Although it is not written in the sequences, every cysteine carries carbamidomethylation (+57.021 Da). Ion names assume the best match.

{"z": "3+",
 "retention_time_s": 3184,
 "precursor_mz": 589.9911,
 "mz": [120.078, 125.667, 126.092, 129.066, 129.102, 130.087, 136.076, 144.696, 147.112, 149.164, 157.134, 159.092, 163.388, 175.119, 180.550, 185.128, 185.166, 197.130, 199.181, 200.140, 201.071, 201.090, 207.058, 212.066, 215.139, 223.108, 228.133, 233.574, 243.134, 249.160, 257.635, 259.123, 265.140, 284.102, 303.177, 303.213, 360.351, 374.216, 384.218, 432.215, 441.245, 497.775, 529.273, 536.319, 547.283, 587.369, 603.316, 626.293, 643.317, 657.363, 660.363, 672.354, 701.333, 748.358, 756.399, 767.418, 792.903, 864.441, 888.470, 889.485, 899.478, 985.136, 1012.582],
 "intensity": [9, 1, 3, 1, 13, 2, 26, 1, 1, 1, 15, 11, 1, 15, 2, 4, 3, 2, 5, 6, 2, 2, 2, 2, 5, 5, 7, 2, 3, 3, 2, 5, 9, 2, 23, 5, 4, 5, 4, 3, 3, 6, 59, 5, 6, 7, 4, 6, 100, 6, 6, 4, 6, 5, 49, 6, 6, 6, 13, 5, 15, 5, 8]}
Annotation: y1 +R at 175.119, y2 +Q at 303.177, y3 +E at 432.215, y4 +P at 529.273, y4^2+ at 265.140, y5 +N at 643.317, y6 +I at 756.399, b2 +EI at 243.134, b6 at 672.354, b8 +LN at 899.478, b9 +L at 1012.582, y5-NH3 at 626.293, b4-NH3^2+ at 228.133, b7-H2O at 767.418, b7-H2O^2+ at 384.218, b8-H2O^2+ at 441.245, b9-H2O^2+ at 497.775, b12-NH3^2+ at 660.363, a2 at 215.139, internal AL-CO at 157.134, internal AL at 185.128
Best candidate: EIKTEALNLINPEQR, 0.99
Modifications: none | Chemical formula: C76H130N22O26 | Calculated mass: 1766.9527 Da | Mass error: -0.7 ppm | Intensity explained: 63% | Source protein: 60S ribosomal protein L13, putative (PF3D7_1004000, Q8IJZ7) | Protein positions: 179-193 | Residues the ladder does not order: E1-I2, K3-A6, L7-N8

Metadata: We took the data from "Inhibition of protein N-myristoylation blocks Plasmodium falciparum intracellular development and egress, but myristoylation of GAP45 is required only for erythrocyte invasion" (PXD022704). Sample source (organism): Plasmodium falciparum 3D7. Sample conditions: strain: 3D7; material: schizont-stage parasites (saponin-lysed infected erythrocytes); treatment: vehicle (DMSO); time: 11 hours labelling, 34 to 45 hours post-invasion; medium: RPMI 1640 with Albumax II; extract: YnMyr-labelled proteins, neutravidin enriched. The proteins were cleaved with trypsin. Analysis was carried out on Q Exactive.